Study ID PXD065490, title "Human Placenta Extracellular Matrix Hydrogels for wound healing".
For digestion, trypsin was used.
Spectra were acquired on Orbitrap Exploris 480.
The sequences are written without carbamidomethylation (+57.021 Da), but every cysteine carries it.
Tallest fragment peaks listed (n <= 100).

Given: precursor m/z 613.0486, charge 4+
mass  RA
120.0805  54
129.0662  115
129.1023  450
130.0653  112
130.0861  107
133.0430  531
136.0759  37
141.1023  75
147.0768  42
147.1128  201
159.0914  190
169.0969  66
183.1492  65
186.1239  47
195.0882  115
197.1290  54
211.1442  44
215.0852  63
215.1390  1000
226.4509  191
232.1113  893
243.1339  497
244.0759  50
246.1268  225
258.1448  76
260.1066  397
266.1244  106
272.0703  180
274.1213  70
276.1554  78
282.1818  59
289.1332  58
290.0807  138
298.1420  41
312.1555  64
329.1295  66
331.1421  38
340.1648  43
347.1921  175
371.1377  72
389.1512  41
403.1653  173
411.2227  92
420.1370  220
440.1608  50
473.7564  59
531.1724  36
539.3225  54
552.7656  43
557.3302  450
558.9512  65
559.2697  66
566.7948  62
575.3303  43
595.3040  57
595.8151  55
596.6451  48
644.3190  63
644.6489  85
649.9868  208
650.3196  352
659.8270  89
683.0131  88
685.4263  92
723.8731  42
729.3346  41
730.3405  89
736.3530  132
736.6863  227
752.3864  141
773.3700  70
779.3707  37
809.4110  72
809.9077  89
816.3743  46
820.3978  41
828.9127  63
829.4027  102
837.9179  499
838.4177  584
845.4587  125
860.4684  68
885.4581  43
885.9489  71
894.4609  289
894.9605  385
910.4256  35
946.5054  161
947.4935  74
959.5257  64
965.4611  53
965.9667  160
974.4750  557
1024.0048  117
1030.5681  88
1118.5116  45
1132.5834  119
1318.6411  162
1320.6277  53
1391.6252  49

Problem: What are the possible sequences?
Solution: LECVCLGNGKGEWTCKPIAEK [secure]

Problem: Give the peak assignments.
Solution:
147.1128: y1
276.1554: y2
347.1921: y3
557.3302: y5
685.4263: y6
845.4587: y7
946.5054: y8
473.7564: y8++
1132.5834: y9
566.7948: y9++
1318.6411: y11
659.8270: y11++
723.8731: y12++
752.3864: y13++
809.4110: y14++
837.9179: y15++
558.9512: y15+++
894.4609: y16++
596.6451: y16+++
974.4750: y17++
649.9868: y17+++
1024.0048: y18++
683.0131: y18+++
736.3530: y19+++
779.3707: y20+++
243.1339: b2
403.1653: b3
129.1023: y1-H2O
130.0861: y1-NH3
258.1448: y2-H2O
539.3225: y5-H2O
828.9127: y15-H2O++
829.4027: y15-NH3++
885.4581: y16-H2O++
885.9489: y16-NH3++
965.4611: y17-H2O++
965.9667: y17-NH3++
215.1390: a2
183.1492: internal PI-CO
186.1239: internal GK
211.1442: internal PI
232.1113: internal CV-CO
246.1268: internal CL-CO
260.1066: internal CV
272.0703: internal EC-H2O
274.1213: internal CL
282.1818: internal PIA
289.1332: internal CK
290.0807: internal EC
331.1421: internal CLG
371.1377: internal ECV-H2O
389.1512: internal ECV
411.2227: internal PIAE
420.1370: internal CVC
133.0430: immonium C(cam)
159.0914: immonium W
650.3196: y17+++ 13C
736.6863: y19+++ 13C
809.9077: y14++ 13C
838.4177: y15++ 13C
894.9605: y16++ 13C